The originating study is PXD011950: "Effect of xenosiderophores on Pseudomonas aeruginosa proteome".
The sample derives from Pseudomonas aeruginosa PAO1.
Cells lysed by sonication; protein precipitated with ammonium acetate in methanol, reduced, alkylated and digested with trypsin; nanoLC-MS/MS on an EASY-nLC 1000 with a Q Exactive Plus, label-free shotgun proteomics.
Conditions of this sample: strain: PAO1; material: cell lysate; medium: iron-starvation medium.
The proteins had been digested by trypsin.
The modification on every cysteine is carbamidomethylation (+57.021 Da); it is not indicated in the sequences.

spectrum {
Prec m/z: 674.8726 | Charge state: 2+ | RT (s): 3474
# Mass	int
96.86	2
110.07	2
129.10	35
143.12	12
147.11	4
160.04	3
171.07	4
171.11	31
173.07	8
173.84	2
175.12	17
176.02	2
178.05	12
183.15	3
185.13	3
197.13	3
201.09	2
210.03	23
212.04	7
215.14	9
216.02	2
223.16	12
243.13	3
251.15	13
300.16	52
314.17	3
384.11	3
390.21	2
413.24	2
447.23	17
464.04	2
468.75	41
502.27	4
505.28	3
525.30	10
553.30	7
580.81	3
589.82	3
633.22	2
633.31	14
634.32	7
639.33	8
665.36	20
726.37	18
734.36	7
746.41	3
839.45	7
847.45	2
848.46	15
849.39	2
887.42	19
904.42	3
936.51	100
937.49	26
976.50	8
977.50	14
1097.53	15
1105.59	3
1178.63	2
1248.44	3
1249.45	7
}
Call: VAELPLSHAQQR (confidence 0.99)
Modifications: none; Formula: C58H97N19O18; Theoretical neutral mass: 1347.7259 Da; Precursor error: +3.5 ppm; Matched intensity: 34%; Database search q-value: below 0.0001; Protein match: Probable non-ribosomal peptide synthetase (PA2402, Q9I179); Location: 2581-2592
Labelled peaks:
* 110.07 = Imm-H
* 143.12 = a2
* 171.11 = b2
* 175.12 = y1
* 201.09 = internal AE
* 215.14 = internal EL-CO
* 243.13 = internal EL
* 300.16 = b3
* 314.17 = internal AEL
* 413.24 = b4
* 468.75 = y8++
* 502.27 = y4
* 525.30 = y9++
* 580.81 = y10-H2O++
* 589.82 = y10++
* 639.33 = y5
* 726.37 = y6
* 839.45 = y7
* 1178.63 = y10